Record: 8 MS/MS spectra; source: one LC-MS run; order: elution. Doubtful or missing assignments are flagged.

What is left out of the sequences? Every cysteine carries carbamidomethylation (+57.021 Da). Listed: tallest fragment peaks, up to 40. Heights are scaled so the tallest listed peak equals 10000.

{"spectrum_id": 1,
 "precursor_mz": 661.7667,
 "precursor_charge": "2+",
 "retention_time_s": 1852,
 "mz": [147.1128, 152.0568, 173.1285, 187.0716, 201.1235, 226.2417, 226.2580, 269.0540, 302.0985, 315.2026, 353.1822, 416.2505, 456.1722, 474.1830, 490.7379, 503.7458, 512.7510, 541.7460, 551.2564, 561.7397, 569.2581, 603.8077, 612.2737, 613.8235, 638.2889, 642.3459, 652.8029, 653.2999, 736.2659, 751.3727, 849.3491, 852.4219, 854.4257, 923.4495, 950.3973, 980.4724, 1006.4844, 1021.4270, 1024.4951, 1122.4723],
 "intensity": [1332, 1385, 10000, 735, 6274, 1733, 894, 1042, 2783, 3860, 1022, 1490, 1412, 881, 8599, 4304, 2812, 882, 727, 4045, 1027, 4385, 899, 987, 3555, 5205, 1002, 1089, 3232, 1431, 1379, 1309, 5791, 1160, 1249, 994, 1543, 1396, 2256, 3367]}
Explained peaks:
ion	m/z
b2	187.0716
b3	302.0985
b5-18	456.1722
b5	474.1830
y5-98	551.2564
b6-18	569.2581
y6-98	638.2889
y6	736.2659
y7-98	751.3727
y7	849.3491
y8-98	852.4219
y9-98	923.4495
y8	950.3973
y9	1021.4270
Top candidate: ADDATISS(+79.97)GSYR (60%); else ADDATISSGS(+79.97)YR (35%)
These differ only in where the modification sits.

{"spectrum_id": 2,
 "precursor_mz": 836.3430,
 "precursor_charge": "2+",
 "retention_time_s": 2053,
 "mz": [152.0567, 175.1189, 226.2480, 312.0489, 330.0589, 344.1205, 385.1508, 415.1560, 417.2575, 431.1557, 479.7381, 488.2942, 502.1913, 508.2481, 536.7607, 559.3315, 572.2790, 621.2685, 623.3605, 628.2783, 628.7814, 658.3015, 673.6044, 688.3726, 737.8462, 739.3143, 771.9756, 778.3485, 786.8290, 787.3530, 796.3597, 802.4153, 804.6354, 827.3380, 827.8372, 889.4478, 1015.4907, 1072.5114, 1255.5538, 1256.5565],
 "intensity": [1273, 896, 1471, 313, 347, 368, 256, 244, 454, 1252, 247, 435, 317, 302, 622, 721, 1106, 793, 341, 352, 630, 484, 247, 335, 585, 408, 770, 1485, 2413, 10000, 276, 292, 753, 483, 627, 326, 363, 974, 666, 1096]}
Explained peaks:
ion	m/z
y1	175.1189
y3	417.2575
b4	431.1557
y9-98(2+)	479.7381
y4	488.2942
b5	502.1913
y10-98(2+)	508.2481
y11-98(2+)	536.7607
y5	559.3315
y12-98(2+)	572.2790
y12(2+)	621.2685
y14-98(2+)	658.3015
y6	688.3726
precursor-98(2+)	787.3530
y7	802.4153
precursor-18(2+)	827.3380
precursor-18(2+) M+1	827.8372
y8	889.4478
y10-98	1015.4907
y11-98	1072.5114
Top candidate: (-17.03)-QFGDAGGS(+79.97)SNEAANKR (95%)

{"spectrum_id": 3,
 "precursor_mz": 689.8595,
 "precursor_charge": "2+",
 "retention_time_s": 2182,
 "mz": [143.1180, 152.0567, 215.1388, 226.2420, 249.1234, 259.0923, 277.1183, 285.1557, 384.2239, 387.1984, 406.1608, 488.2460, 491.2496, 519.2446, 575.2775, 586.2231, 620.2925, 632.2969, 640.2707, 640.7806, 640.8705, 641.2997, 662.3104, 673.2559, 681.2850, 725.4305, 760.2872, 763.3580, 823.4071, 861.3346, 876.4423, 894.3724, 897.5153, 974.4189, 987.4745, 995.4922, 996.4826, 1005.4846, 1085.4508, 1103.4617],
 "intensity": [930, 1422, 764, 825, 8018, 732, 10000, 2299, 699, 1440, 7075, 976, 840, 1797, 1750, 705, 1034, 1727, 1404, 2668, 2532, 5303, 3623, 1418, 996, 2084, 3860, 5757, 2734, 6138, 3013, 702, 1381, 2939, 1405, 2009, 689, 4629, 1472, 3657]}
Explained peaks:
ion	m/z
a2	143.1180
b3	285.1557
b4	384.2239
precursor-98(2+)	640.8705
y8-98	725.4305
y8	823.4071
y9-18	876.4423
y10-98	897.5153
y10	995.4922
Top candidate: AVNVTAPGGGS(+79.97)LKK (60%); else something else (40%)

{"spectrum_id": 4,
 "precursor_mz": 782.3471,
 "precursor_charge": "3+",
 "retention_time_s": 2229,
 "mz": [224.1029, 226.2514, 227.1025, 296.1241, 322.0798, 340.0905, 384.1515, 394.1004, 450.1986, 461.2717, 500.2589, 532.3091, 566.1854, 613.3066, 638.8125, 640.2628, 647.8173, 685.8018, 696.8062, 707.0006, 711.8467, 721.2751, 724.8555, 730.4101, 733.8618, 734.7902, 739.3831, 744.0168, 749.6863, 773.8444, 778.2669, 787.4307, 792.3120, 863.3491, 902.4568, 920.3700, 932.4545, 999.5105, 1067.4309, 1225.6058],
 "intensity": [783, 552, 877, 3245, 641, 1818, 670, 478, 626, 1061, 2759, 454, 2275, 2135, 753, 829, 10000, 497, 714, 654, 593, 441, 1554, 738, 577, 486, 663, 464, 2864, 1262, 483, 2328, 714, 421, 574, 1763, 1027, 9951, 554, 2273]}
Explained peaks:
ion	m/z
b5-98	384.1515
b13(2+)	640.2628
y13(2+)	739.3831
precursor-98(3+)	749.6863
y17(2+)	932.4545
Top candidate: AGS(+79.97)GEGAEEPSKVEGLKDTEM(+15.99)K (60%); else something else (40%)

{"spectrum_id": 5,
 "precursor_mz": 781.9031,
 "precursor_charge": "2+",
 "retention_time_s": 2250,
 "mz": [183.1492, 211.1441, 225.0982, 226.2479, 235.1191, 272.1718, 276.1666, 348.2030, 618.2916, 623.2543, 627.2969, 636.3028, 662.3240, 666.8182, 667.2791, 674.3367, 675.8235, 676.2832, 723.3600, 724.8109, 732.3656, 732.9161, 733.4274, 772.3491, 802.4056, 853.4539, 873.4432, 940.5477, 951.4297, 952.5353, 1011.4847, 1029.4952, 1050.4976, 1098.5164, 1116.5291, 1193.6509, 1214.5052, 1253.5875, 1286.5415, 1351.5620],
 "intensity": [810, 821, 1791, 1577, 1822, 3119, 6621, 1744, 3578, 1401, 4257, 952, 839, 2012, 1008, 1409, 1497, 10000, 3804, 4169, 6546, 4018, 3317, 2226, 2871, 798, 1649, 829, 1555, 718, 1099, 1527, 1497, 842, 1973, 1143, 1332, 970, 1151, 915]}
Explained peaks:
ion	m/z
y2	272.1718
y5	623.2543
y12(2+)	674.3367
precursor-98(2+)	732.9161
y8-98	853.4539
b9	940.5477
y8	951.4297
y9	1050.4976
b12-98	1193.6509
Top candidate: KSPTVVTVQPSS(+79.97)PR (80%); else KSPTVVTVQPS(+79.97)SPR (10%)
These differ only in where the modification sits.

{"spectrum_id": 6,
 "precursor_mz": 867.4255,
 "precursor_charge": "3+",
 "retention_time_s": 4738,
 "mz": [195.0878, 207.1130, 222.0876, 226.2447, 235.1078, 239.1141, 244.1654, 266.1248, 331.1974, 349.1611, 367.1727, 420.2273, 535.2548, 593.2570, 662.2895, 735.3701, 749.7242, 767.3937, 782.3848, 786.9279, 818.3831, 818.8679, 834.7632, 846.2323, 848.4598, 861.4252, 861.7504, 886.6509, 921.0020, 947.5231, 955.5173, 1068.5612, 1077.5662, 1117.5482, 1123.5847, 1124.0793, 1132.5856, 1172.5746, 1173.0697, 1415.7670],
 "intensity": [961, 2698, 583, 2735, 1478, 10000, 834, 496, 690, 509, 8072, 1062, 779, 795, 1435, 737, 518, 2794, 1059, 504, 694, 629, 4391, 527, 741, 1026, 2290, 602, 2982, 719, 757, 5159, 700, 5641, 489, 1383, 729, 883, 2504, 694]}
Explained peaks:
ion	m/z
b2	239.1141
internal HQ	266.1248
b3-18	349.1611
b3	367.1727
y3	420.2273
y4	535.2548
b6-98	662.2895
y6	735.3701
b15-17(2+)	818.8679
precursor-98(3+)	834.7632
y7	848.4598
precursor-18(3+)	861.4252
precursor-17(3+)	861.7504
y17(2+)	921.0020
y8	947.5231
y18-98(2+)	955.5173
y20-98(2+)	1068.5612
y20(2+)	1117.5482
y21-98(2+)	1132.5856
y21-18(2+)	1172.5746
y21-17(2+)	1173.0697
y13	1415.7670
Top candidate: THQPES(+79.97)PTARPGNTVVLSIDCLK (90%)

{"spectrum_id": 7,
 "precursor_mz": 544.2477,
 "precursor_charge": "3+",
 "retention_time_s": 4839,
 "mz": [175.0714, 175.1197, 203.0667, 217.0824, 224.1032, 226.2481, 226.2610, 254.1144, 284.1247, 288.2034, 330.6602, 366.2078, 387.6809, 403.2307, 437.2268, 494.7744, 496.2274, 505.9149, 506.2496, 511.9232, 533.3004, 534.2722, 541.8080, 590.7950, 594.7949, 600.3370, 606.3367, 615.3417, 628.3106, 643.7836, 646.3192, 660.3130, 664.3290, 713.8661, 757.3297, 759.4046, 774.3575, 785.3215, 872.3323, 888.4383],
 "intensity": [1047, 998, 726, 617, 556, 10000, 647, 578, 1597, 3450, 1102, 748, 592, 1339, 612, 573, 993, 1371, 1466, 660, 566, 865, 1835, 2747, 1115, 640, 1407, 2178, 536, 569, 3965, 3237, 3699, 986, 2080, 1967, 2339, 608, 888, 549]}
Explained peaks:
ion	m/z
y1	175.1197
b2	217.0824
y2	288.2034
y6-98(2+)	330.6602
y7-98(2+)	387.6809
y3	403.2307
b8(2+)	437.2268
y4	534.2722
y11-98(2+)	594.7949
b6-18	628.3106
y11(2+)	643.7836
b6	646.3192
y6-98	660.3130
b7	759.4046
y7-98	774.3575
y7	872.3323
Top candidate: TDKPFGINGS(+79.97)MDLR (99%)

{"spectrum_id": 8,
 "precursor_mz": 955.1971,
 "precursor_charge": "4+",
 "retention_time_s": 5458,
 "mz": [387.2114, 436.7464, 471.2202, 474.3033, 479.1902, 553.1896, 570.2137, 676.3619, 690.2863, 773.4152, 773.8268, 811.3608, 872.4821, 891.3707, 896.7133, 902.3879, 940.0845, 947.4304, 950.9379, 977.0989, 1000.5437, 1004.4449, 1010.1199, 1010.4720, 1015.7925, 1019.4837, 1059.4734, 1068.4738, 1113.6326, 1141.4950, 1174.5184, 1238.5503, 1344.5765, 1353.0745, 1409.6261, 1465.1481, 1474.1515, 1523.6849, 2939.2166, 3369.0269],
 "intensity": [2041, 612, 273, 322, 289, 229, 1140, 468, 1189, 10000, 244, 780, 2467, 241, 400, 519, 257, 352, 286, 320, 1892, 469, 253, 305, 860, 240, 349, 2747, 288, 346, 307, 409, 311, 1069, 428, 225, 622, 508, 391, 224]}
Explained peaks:
ion	m/z
y7(2+)	387.2114
y8(2+)	436.7464
internal QNDL	471.2202
y4	474.3033
b4	479.1902
internal PDQND	570.2137
y6	676.3619
b6	690.2863
y7	773.4152
y8	872.4821
b18(2+)	947.4304
precursor-17(4+)	950.9379
y9	1000.5437
b19(2+)	1004.4449
b20-98(2+)	1019.4837
b20-18(2+)	1059.4734
b20(2+)	1068.4738
y10	1113.6326
b11-18	1141.4950
b22(2+)	1174.5184
b23(2+)	1238.5503
b25-17(2+)	1344.5765
b25(2+)	1353.0745
b26(2+)	1409.6261
b27-17(2+)	1465.1481
Top candidate: LPST(+79.97)PNPPSSTPANDSHLNQPDQNDLQVPSDLVSR (50%); else LPS(+79.97)TPNPPSSTPANDSHLNQPDQNDLQVPSDLVSR (35%)
These differ only in where the modification sits.

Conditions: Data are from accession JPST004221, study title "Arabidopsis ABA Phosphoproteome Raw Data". The sample material stems from Arabidopsis thaliana. Sample details: strain: Col-0; genotype: wild type; material: shoot; treatment: abscisic acid (ABA); dose: 50 µM; time: 90 min; extract: phosphopeptide enrichment (HAMMOC). Peptides were produced with trypsin as the protease. MS instrument: Q Exactive | fragmentation: HCD.